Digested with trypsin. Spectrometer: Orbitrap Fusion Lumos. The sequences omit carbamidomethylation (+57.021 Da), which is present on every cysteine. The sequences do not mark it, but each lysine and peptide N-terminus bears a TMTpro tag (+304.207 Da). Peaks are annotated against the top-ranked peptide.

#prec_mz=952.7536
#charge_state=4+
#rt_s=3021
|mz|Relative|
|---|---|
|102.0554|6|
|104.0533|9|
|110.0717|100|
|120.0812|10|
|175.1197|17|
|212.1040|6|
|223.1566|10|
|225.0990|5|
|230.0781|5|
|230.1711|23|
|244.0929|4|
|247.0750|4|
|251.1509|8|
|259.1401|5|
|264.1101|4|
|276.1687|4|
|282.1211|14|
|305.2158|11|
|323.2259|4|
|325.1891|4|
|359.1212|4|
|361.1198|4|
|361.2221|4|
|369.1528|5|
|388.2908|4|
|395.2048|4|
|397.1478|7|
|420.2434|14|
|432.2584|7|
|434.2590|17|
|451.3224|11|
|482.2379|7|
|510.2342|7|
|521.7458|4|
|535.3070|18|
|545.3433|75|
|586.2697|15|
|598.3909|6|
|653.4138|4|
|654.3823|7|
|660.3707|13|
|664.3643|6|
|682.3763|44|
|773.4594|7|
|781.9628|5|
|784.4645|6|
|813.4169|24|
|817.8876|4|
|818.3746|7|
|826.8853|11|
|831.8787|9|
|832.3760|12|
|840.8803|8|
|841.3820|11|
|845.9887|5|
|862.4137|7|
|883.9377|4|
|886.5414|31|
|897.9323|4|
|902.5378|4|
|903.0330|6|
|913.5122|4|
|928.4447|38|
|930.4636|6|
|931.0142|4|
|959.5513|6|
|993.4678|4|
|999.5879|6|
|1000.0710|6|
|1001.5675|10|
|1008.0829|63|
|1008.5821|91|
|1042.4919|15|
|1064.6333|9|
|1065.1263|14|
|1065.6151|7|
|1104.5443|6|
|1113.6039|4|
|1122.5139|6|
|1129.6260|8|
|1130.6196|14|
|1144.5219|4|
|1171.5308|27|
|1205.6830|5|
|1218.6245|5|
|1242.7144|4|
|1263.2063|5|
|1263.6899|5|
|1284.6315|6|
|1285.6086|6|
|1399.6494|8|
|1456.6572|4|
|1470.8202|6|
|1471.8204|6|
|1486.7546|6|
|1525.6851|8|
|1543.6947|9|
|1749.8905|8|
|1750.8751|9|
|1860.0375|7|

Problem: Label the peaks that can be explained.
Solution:
- 175.1197: y1 +R
- 276.1687: y2 +T
- 432.2584: y4 +GV
- 545.3433: y5 +L
- 660.3707: y6 +D
- 773.4594: y7 +I
- 886.5414: y8 +L
- 1001.5675: y9 +D
- 1130.6196: y10 +E
- 781.9628: y11^2 +K
- 845.9887: y12^2 +Q
- 902.5378: y13^2 +L
- 959.5513: y14^2 +N
- 1008.0829: y15^2 +P
- 1064.6333: y16^2 +L
- 434.2590: b1 +E
- 535.3070: b2 +T
- 682.3763: b3 +F
- 813.4169: b4 +M
- 928.4447: b5 +D
- 1042.4919: b6 +N
- 1171.5308: b7 +E
- 1284.6315: b8 +I
- 1399.6494: b9 +D
- 1456.6572: b10 +G
- 1543.6947: b11 +S
- 840.8803: b12^2 +H
- 259.1401: y2-NH3
- 664.3643: b3-H2O
- 1525.6851: b11-H2O
- 831.8787: b12-H2O^2
- 832.3760: b12-NH3^2
- 654.3823: a3
- 212.1040: internal PN
- 223.1566: internal HL-CO
- 225.0990: internal SH
- 230.0781: internal DN
- 244.0929: internal NE
- 247.0750: internal MD
- 251.1509: internal HL
- 264.1101: internal GSH-H2O
- 282.1211: internal GSH
- 325.1891: internal LPN
- 359.1212: internal DNE
- 361.1198: internal MDN
- 395.2048: internal GSHL
- 397.1478: internal DGSH
- 102.0554: imm. E
- 104.0533: imm. M
- 110.0717: imm. H
- 120.0812: imm. F
- 305.2158: tag ion
- 841.3820: b12^2 13C
- 903.0330: y13^2 13C
- 1008.5821: y15^2 13C
- 1065.1263: y16^2 13C

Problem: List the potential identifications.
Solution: ETFMDNEIDGSHLPNLQKEDLIDLGVTR 99%

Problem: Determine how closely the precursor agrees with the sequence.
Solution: Theory gives m/z 952.7484; the error is then +5.4 ppm.

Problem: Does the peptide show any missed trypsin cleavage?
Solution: 1 in total, after K18.

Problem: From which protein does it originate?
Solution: SH3 and multiple ankyrin repeat domains protein 2 (Shank2, Q80Z38), residues 1432 to 1459.